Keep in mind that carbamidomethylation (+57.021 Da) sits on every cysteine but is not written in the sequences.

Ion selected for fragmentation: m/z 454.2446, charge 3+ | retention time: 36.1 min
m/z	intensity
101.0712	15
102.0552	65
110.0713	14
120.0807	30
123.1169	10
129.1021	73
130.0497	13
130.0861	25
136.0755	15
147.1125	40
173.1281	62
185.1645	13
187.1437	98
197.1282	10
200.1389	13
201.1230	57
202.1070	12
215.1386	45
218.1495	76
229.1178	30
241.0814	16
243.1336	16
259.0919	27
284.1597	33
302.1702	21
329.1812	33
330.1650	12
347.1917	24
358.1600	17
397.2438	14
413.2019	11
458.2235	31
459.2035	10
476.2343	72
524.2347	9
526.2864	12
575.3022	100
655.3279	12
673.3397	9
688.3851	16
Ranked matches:
* TLSLEEIVEEAK (99%)
PTMs: none; Formula: C59H101N13O23; Calculated mass: 1359.7133 Da; Precursor mass error: -1.0 ppm; Bonds covered: 8 of 11; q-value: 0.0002; Source protein: Biotin and thiamin synthesis associated (Cthe_0654, A3DD60); Position in protein: 109-120; Protein's organism: Acetivibrio thermocellus; Residues whose order the peaks leave open: T1-L2, L4-E6
Assigned peaks:
101.0712	15	?
102.0552	65	immonium E
110.0713	14	?
120.0807	30	?
123.1169	10	?
129.1021	73	y1-H2O
130.0497	13	?
130.0861	25	y1-NH3
136.0755	15	?
147.1125	40	y1
173.1281	62	?
185.1645	13	?
187.1437	98	a2
197.1282	10	b2-H2O
200.1389	13	y2-H2O
201.1230	57	y2-NH3
202.1070	12	?
215.1386	45	b2
218.1495	76	y2
229.1178	30	int VE
241.0814	16	int EE-H2O
243.1336	16	int LE
259.0919	27	int EE
284.1597	33	b3-H2O
302.1702	21	b3
329.1812	33	y3-H2O
330.1650	12	y3-NH3
347.1917	24	y3
358.1600	17	int VEE
397.2438	14	b4-H2O
413.2019	11	?
458.2235	31	y4-H2O
459.2035	10	y4-NH3
476.2343	72	y4
524.2347	9	?
526.2864	12	b5-H2O
575.3022	100	y5
655.3279	12	b6-H2O
673.3397	9	b6
688.3851	16	y6

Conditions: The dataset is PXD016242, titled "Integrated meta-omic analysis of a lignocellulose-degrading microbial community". Experimental condition: organism: SEM1b microbial consortium (Ruminiclostridium thermocellum, Coprothermobacter proteolyticus, Methanothermobacter thermautotrophicus and others); material: cells from culture; medium: spruce cellulose medium; time: 18 h. The digesting enzyme was trypsin. Mass spectrometer Q Exactive, fragmentation HCD.